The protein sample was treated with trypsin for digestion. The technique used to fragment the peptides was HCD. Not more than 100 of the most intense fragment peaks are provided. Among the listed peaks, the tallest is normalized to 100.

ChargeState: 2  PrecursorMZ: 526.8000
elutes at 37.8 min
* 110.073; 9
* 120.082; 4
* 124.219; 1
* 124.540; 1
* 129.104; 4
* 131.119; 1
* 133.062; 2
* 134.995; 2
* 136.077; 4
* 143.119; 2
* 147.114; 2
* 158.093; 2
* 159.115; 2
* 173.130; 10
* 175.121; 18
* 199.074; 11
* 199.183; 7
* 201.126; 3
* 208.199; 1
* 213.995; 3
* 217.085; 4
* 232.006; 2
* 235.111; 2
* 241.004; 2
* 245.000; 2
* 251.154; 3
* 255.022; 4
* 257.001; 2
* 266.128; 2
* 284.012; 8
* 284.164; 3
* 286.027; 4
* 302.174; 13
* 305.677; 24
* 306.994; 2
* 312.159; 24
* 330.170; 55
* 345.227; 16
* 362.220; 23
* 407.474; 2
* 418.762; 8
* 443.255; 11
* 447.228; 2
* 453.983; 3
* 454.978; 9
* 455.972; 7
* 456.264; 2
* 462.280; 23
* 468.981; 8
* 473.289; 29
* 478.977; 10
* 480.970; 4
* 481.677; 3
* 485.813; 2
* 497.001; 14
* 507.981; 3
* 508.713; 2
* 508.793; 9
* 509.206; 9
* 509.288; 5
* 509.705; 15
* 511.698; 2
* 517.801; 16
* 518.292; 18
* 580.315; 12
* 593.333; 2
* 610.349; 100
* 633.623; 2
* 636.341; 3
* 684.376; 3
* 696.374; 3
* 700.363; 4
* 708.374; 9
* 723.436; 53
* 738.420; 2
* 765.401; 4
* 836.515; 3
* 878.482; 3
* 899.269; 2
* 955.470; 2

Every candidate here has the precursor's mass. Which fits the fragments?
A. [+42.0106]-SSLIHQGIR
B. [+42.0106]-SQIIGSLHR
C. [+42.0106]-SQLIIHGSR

A fits best. b and y ions matched in the spectrum: 17 for A, 3 for B and 3 for C.

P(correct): 0.99
Peak identities: y1 +R (175.121) | y3 +GI (345.227) | y4 +Q (473.289) | y5 +H (610.349) | y5++ (305.677) | y6 +I (723.436) | y6++ (362.220) | y7 +L (836.515) | y7++ (418.762) | y8++ +S (462.280) | b2 +[+42.0106]-SS (217.085) | b3 +L (330.170) | b4 +I (443.255) | b5 +H (580.315) | b6 +Q (708.374) | b7 +G (765.401) | b8 +I (878.482) | y1-NH3 (158.093) | y4-NH3 (456.264) | b2-H2O (199.074) | b3-H2O (312.159) | a3 (302.174) | parent-H2O++ (517.801) | parent-NH3++ (518.292) | int. SL-CO (173.130) | int. SL (201.126) | int. IH (251.154) | int. HQ (266.128) | immonium H (110.073)